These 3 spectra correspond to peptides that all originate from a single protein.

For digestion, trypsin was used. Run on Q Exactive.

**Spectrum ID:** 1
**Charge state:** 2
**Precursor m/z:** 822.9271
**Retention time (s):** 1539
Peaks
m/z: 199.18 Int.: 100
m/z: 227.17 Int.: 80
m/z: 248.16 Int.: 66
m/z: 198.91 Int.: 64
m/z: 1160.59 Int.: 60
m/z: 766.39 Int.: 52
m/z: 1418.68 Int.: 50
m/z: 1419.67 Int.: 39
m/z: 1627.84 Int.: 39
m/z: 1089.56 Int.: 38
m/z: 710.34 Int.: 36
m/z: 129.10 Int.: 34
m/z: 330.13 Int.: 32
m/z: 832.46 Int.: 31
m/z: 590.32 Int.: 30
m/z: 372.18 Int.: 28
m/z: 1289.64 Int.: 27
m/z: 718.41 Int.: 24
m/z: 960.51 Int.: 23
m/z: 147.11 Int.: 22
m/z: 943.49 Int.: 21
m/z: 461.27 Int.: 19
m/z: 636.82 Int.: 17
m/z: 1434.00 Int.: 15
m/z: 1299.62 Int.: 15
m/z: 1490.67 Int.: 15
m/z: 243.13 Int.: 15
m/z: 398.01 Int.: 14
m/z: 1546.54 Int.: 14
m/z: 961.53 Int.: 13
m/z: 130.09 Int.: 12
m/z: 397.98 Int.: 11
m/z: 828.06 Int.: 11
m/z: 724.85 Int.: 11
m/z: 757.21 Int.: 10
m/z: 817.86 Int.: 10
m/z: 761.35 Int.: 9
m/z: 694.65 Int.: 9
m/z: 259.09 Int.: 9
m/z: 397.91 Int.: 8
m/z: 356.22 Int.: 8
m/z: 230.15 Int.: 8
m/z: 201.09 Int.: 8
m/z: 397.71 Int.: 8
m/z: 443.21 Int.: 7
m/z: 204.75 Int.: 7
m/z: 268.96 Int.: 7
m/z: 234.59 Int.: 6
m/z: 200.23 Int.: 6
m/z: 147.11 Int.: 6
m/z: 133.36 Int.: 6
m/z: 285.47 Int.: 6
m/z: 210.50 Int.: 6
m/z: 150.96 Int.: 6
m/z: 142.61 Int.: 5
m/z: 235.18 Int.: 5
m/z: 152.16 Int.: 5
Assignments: 147.11 = y1 +K | 248.16 = y2 +T | 461.27 = y4 +NV | 590.32 = y5 +E | 718.41 = y6 +K | 832.46 = y7 +N | 960.51 = y8 +Q | 1089.56 = y9 +E | 1160.59 = y10 +A | 1289.64 = y11 +E | 1418.68 = y12 +E | 766.39 = y13^2 +L | 227.17 = b2 +IL | 356.22 = b3 +E | 129.10 = y1-H2O | 130.09 = y1-NH3 | 230.15 = y2-H2O | 943.49 = y8-NH3 | 199.18 = a2 | 201.09 = EA internal | 243.13 = LE internal | 259.09 = EE internal | 330.13 = EEA internal | 372.18 = LEE internal | 443.21 = LEEA internal
Sequence: ILEEAEQNKENVTK - almost certain

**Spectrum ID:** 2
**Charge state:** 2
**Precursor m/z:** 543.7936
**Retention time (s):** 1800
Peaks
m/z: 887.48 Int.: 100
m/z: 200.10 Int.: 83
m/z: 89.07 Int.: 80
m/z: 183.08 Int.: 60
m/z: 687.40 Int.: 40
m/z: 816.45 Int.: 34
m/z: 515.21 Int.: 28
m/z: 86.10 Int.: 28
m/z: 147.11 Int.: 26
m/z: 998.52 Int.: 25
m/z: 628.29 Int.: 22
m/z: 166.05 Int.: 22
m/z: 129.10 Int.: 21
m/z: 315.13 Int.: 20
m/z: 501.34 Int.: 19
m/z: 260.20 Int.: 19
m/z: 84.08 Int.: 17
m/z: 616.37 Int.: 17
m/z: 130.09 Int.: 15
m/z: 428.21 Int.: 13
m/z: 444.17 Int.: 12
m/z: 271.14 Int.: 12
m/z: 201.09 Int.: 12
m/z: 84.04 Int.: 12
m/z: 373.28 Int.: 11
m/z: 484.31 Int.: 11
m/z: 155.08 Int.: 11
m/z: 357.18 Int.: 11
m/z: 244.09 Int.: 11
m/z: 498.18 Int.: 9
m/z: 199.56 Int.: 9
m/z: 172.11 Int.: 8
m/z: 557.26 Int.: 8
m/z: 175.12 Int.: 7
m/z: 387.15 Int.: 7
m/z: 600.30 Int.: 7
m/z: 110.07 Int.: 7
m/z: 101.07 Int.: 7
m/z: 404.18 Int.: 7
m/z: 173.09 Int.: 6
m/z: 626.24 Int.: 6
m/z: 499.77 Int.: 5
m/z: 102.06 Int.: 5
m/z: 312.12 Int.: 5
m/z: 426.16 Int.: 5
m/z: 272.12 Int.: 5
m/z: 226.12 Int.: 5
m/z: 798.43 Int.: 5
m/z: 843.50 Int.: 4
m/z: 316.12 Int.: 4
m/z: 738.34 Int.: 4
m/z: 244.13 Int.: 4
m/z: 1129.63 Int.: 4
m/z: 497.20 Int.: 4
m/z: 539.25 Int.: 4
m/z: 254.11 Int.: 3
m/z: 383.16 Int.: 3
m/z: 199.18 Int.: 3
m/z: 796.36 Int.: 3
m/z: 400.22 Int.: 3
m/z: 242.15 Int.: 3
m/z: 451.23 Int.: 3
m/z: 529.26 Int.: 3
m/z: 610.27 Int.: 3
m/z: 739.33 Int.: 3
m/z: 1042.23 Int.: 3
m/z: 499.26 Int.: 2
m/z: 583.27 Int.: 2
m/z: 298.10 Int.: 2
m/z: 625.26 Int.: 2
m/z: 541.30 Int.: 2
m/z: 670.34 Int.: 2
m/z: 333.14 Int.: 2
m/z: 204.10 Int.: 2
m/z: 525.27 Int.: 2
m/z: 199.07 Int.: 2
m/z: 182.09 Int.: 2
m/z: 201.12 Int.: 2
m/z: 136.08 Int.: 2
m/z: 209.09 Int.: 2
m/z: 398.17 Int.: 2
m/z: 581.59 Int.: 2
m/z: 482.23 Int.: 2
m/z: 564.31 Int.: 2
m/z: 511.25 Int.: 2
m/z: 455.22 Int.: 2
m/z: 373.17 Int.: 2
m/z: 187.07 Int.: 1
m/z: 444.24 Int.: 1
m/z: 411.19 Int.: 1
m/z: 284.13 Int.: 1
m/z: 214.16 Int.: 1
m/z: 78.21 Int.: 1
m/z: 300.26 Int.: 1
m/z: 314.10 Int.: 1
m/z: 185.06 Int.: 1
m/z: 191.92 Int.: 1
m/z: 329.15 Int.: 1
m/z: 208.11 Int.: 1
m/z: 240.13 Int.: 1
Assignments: 147.11 = y1 +K | 260.20 = y2 +I | 373.28 = y3 +I | 501.34 = y4 +Q | 616.37 = y5 +D | 687.40 = y6 +A | 816.45 = y7 +E | 887.48 = y8 +A | 444.24 = y8^2 | 200.10 = b2 +AQ | 271.14 = b3 +A | 129.10 = y1-H2O | 130.09 = y1-NH3 | 484.31 = y4-NH3 | 798.43 = y7-H2O | 998.52 = y9-NH3 | 182.09 = b2-H2O | 183.08 = b2-NH3 | 254.11 = b3-NH3 | 383.16 = b4-NH3 | 172.11 = a2 | 173.09 = AE-CO internal | 187.07 = AD internal | 201.09 = AE internal | 214.16 = QI-CO internal | 242.15 = QI internal | 244.09 = DQ internal | 272.12 = AEA internal | 298.10 = EAD-H2O internal | 315.13 = ADQ internal | 316.12 = EAD internal | 329.15 = QAE internal | 357.18 = DQI internal | 387.15 = AEAD internal | 428.21 = ADQI internal | 444.17 = EADQ internal | 84.04 = immonium E-H2O | 84.08 = immonium K-NH3 | 86.10 = immonium L/I | 101.07 = immonium Q | 102.06 = immonium E
Sequence: AQAEADQIIK - almost certain

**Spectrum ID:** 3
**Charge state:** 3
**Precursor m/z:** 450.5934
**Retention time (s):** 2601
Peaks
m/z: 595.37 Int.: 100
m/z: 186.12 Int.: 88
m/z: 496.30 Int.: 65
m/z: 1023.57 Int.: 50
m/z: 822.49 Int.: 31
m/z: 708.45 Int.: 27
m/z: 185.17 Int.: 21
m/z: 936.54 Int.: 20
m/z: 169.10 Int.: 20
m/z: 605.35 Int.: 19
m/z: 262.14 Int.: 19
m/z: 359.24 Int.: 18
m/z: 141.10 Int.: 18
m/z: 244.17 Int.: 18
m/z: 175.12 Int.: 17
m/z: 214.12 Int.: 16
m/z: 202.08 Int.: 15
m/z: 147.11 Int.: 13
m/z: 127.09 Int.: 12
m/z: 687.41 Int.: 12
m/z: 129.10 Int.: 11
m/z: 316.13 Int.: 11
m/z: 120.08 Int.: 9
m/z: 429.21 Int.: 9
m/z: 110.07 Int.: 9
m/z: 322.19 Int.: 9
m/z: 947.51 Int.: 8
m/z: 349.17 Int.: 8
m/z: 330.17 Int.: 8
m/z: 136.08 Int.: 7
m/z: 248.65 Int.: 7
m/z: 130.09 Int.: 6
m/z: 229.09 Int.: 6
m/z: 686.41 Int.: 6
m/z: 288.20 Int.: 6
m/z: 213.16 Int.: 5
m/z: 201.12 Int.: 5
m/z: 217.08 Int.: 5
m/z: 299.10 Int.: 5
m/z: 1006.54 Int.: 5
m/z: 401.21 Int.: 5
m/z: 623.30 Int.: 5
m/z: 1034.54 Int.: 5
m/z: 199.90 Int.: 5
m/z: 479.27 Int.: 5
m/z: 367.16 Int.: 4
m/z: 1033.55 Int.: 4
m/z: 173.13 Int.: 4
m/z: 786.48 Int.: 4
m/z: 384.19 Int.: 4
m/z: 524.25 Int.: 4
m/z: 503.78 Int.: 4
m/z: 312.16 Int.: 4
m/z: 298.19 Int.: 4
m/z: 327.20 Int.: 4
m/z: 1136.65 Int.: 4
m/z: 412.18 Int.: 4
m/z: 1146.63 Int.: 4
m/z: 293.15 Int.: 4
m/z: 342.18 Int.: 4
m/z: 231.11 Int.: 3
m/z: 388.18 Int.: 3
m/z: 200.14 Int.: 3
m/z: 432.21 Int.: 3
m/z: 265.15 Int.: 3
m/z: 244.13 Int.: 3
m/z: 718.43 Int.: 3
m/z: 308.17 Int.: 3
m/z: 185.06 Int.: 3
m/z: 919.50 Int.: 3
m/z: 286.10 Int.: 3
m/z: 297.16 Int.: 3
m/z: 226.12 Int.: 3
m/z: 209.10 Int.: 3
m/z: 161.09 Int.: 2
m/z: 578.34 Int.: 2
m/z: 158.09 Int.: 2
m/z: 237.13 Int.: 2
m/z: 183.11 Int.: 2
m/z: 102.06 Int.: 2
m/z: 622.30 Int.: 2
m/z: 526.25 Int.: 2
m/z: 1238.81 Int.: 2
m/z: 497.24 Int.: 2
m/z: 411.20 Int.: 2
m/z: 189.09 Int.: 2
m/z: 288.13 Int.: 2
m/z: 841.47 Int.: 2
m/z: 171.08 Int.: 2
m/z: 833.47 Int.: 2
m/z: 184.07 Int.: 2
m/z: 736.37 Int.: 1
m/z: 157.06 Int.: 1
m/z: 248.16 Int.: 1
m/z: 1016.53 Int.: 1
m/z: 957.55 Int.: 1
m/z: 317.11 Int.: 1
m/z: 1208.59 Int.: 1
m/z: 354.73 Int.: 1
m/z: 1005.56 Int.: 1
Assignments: 175.12 = y1 +R | 288.20 = y2 +L | 359.24 = y3 +A | 496.30 = y4 +H | 248.65 = y4^2 | 595.37 = y5 +V | 298.19 = y5^2 | 708.45 = y6 +I | 354.73 = y6^2 | 822.49 = y7 +N | 936.54 = y8 +N | 1023.57 = y9 +S | 1136.65 = y10 +I | 214.12 = b2 +NV | 327.20 = b3 +I | 158.09 = y1-NH3 | 479.27 = y4-NH3 | 578.34 = y5-NH3 | 919.50 = y8-NH3 | 1005.56 = y9-H2O | 1006.54 = y9-NH3 | 503.78 = y9-NH3^2 | 186.12 = a2 | 173.13 = IS-CO internal | 183.11 = IS-H2O internal | 184.07 = SN-H2O internal | 185.17 = VI-CO internal | 201.12 = IS internal | 202.08 = SN internal | 209.10 = HA internal | 213.16 = VI internal | 229.09 = NN internal | 237.13 = VH internal | 308.17 = VHA internal | 316.13 = SNN internal | 322.19 = HAL internal | 342.18 = NNI internal | 429.21 = ISNN internal | 110.07 = immonium H
Sequence: NVISNNIVHALR - almost certain

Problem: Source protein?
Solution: Flagellar assembly protein FliH (fliH, A0A0B7GVY6, Treponema phagedenis).

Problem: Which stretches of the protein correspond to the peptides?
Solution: AQAEADQIIK (71-80), ILEEAEQNKENVTK (122-135), NVISNNIVHALR (207-218).

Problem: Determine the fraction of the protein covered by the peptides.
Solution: They account for 36 of the protein's 309 residues (12%).